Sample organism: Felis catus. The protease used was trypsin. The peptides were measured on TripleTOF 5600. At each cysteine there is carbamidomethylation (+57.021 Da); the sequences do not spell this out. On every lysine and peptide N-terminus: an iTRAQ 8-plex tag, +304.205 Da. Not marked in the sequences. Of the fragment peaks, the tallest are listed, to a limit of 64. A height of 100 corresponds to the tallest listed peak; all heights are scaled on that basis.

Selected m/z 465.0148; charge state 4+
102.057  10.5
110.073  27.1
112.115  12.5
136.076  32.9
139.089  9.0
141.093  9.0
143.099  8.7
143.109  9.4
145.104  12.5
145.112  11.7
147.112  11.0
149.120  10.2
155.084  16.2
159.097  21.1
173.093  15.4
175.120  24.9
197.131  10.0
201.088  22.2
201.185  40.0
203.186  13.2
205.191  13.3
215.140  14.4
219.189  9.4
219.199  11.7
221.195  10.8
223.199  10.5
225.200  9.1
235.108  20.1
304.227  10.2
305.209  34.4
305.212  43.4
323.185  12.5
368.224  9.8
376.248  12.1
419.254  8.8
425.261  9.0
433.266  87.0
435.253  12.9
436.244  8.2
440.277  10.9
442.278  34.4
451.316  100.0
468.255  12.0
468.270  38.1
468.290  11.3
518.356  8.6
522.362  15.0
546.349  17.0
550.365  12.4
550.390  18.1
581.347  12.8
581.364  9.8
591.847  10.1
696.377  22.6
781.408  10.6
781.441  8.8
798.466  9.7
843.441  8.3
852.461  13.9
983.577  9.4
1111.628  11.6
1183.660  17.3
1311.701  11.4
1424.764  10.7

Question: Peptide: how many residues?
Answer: The peptide is 14 residues long.

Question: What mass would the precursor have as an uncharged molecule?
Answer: 1856.030 Da. Working: subtract the proton mass 1.00728 from the m/z, then multiply by 4.

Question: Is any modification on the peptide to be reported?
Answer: No reportable modification.

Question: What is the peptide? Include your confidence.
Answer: QLEAELAAERPGLR 99%

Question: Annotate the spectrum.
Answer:
- 175.120: y1 +R
- 442.278: y4 +PGL
- 798.466: y7 +AER
- 435.253: y8^2 +A
- 1111.628: y10 +EL
- 1311.701: y12 +EA
- 1424.764: y13 +L
- 433.266: b1 +Q
- 546.349: b2 +L
- 581.347: y5-NH3
- 781.441: y7-NH3
- 852.461: y8-NH3
- 518.356: a2
- 102.057: immonium E
- 305.212: whole tag

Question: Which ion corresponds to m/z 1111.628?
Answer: The signal at m/z 1111.628 corresponds to y10, namely the last 10 residues (ELAAERPGLR), charge 1+.

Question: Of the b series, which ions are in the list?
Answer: b1 and b2.

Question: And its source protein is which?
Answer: Sepiapterin reductase (SPR, A0ABI7XKL8), residues 55 to 68.

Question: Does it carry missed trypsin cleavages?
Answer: Missed cleavages: none.